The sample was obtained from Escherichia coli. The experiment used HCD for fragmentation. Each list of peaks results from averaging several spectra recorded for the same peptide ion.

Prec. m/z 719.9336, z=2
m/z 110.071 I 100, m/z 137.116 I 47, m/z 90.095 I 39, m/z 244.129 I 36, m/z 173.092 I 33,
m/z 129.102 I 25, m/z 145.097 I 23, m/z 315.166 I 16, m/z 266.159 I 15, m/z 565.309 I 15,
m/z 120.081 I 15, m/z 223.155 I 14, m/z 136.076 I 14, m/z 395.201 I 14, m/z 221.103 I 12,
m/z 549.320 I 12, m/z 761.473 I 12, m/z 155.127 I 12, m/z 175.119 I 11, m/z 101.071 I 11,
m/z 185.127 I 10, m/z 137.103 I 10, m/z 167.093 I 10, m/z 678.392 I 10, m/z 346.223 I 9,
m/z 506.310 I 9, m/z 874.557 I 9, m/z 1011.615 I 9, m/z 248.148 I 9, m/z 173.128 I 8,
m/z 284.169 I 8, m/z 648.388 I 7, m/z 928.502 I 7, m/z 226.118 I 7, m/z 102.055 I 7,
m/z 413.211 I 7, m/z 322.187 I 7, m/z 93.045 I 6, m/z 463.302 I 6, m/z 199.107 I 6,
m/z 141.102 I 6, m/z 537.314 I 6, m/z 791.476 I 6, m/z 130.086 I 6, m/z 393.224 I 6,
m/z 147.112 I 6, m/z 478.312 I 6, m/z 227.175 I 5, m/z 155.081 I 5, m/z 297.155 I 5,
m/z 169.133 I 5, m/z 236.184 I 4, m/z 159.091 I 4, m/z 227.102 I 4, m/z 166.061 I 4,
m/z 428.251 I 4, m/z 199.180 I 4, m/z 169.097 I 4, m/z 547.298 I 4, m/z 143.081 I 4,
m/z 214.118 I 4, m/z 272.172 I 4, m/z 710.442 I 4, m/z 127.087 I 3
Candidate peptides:
  TAAALHILVK[+8.0142]EEK[+8.0142] (very strong)
Mods: a heavy SILAC label on K10 and a heavy SILAC label on K13 | Calculated monoisotopic mass: 1437.8526 Da | Bond coverage: 11 of 12 | Residues whose order the peaks leave open: T1-A2
What each peak is:
m/z 110.071 I 100 H immonium, m/z 137.116 I 47 y1-18, m/z 90.095 I 39 n/a, m/z 244.129 I 36 b3, m/z 173.092 I 33 b2,
m/z 129.102 I 25 n/a, m/z 145.097 I 23 a2, m/z 315.166 I 16 b4, m/z 266.159 I 15 y2-18, m/z 565.309 I 15 b6,
m/z 120.081 I 15 n/a, m/z 223.155 I 14 n/a, m/z 136.076 I 14 n/a, m/z 395.201 I 14 y3-18, m/z 221.103 I 12 n/a,
m/z 549.320 I 12 y4, m/z 761.473 I 12 y6, m/z 155.127 I 12 y1, m/z 175.119 I 11 n/a, m/z 101.071 I 11 n/a,
m/z 185.127 I 10 int. AL, m/z 137.103 I 10 n/a, m/z 167.093 I 10 n/a, m/z 678.392 I 10 b7, m/z 346.223 I 9 n/a,
m/z 506.310 I 9 y8^2+, m/z 874.557 I 9 y7, m/z 1011.615 I 9 y8, m/z 248.148 I 9 n/a, m/z 173.128 I 8 n/a,
m/z 284.169 I 8 y2, m/z 648.388 I 7 y5, m/z 928.502 I 7 n/a, m/z 226.118 I 7 b3-18, m/z 102.055 I 7 E immonium,
m/z 413.211 I 7 y3, m/z 322.187 I 7 int. ALH, m/z 93.045 I 6 n/a, m/z 463.302 I 6 int. HILV, m/z 199.107 I 6 n/a,
m/z 141.102 I 6 n/a, m/z 537.314 I 6 a6, m/z 791.476 I 6 b8, m/z 130.086 I 6 n/a, m/z 393.224 I 6 int. AALH,
m/z 147.112 I 6 n/a, m/z 478.312 I 6 int. LVK[+8.0142]E, m/z 227.175 I 5 int. IL, m/z 155.081 I 5 b2-18, m/z 297.155 I 5 b4-18,
m/z 169.133 I 5 n/a, m/z 236.184 I 4 int. VK[+8.0142], m/z 159.091 I 4 n/a, m/z 227.102 I 4 n/a, m/z 166.061 I 4 n/a,
m/z 428.251 I 4 b5, m/z 199.180 I 4 int. IL-28, m/z 169.097 I 4 n/a, m/z 547.298 I 4 b6-18, m/z 143.081 I 4 int. AA,
m/z 214.118 I 4 int. AAA, m/z 272.172 I 4 n/a, m/z 710.442 I 4 n/a, m/z 127.087 I 3 n/a